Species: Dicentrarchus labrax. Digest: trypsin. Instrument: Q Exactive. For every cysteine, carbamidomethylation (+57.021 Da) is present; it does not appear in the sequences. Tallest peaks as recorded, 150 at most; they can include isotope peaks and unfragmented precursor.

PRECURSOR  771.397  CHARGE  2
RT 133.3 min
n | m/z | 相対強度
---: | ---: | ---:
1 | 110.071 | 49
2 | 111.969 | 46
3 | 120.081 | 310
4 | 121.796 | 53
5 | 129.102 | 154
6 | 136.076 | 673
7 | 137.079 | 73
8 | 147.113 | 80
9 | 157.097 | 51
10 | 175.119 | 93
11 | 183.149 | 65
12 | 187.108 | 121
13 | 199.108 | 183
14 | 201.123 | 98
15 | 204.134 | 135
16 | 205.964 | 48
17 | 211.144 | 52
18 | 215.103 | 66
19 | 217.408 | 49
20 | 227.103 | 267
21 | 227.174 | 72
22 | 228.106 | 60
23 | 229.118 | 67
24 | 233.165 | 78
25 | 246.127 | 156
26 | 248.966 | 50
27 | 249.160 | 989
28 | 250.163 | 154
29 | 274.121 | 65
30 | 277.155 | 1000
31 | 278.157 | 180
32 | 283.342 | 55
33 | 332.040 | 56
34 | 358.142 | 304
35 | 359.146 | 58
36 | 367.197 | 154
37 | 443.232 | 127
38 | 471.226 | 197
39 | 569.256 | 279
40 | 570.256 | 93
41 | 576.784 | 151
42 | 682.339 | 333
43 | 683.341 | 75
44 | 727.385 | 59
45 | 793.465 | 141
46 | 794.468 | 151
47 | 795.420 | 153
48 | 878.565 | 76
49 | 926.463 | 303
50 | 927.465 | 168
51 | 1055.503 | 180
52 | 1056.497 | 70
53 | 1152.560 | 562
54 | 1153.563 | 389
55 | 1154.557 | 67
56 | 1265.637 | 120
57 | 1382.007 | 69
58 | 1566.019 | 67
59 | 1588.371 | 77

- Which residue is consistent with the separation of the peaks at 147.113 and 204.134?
  Here the gap is 57.021, a match for glycine (G) with its residue mass of 57.021.

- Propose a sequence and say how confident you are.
  YLLPEMIISDYGK (0.99)

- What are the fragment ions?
  147.113 [y1 +K]; 204.134 [y2 +G]; 367.197 [y3 +Y]; 569.256 [y5 +SD]; 682.339 [y6 +I]; 795.420 [y7 +I]; 926.463 [y8 +M]; 1055.503 [y9 +E]; 1152.560 [y10 +P]; 576.784 [y10++]; 1265.637 [y11 +L]; 277.155 [b2 +YL]; 129.102 [y1-H2O]; 187.108 [y2-NH3]; 249.160 [a2]; 183.149 [internal LP-CO]; 199.108 [internal PE-CO]; 201.123 [internal IS]; 211.144 [internal LP]; 227.103 [internal PE]; 227.174 [internal LL]; 358.142 [internal PEM]; 471.226 [internal LPEM]; 136.076 [imm(Y)]; 137.079 [imm(Y) isotope]; 228.106 [internal PE isotope]; 250.163 [a2 isotope]; 278.157 [b2 isotope]; 359.146 [internal PEM isotope]; 570.256 [y5 isotope]; 683.341 [y6 isotope]; 927.465 [y8 isotope]; 1056.497 [y9 isotope]; 1153.563 [y10 isotope]; 1154.557 [y10 2nd isotope]

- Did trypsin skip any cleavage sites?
  Missed sites: 0.

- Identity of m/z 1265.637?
  m/z 1265.637: y11, the last 11 residues (LPEMIISDYGK), charge 1+.